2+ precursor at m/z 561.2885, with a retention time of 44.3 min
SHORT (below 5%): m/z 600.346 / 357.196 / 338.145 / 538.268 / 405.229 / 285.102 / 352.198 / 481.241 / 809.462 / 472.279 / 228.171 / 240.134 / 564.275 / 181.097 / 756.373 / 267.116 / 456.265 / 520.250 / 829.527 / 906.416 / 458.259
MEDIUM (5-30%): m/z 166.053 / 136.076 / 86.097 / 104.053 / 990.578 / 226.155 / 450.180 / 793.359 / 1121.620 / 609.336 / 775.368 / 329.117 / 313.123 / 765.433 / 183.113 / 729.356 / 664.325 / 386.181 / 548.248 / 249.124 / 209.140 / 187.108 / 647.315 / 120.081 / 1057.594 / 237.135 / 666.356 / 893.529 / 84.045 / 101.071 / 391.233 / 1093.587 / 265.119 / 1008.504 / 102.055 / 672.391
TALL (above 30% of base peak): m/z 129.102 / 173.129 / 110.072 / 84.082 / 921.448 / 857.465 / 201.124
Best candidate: TVKETIHM(ox)F
Confidence: 99%
Alternative assignments: n/a
Cleavages seen: 5 of 8
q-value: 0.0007
From protein: WD and tetratricopeptide repeats protein 1 (WDTC1, Q8N5D0)
Location: 122-130
Protein's organism: Homo sapiens
Neutral mass: 1120.562 Da
Order not shown by the fragments: T1-V2, T5-I6, M8-F9
Fragment assignments:
  84.045 imm E-H2O
  84.082 imm K-NH3
  86.097 imm L/I
  102.055 imm E
  104.053 imm M
  110.072 imm H
  120.081 imm F
  173.129 a2+
  183.113 b2-H2O+
  201.124 b2+
  249.124 y2-CH4SO+
  313.123 y2+
  352.198 int. TIH
  386.181 y3-CH4SO+
  405.229 b7++
  450.180 y3+
  458.259 b4+
  472.279 int. KETI
  481.241 int. ETIH
  664.325 y5+
  672.391 b6+
  729.356 y6-CH4SO+
  793.359 y6+
  809.462 b7+
  921.448 y7+

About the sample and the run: The origin of the sample is Homo sapiens. Conditions of this sample: extract: MHC class I immunoprecipitated peptides. Was there a digestion step? No, the peptides were measured without protease treatment. Measurements were performed with orbitrap as the instrument.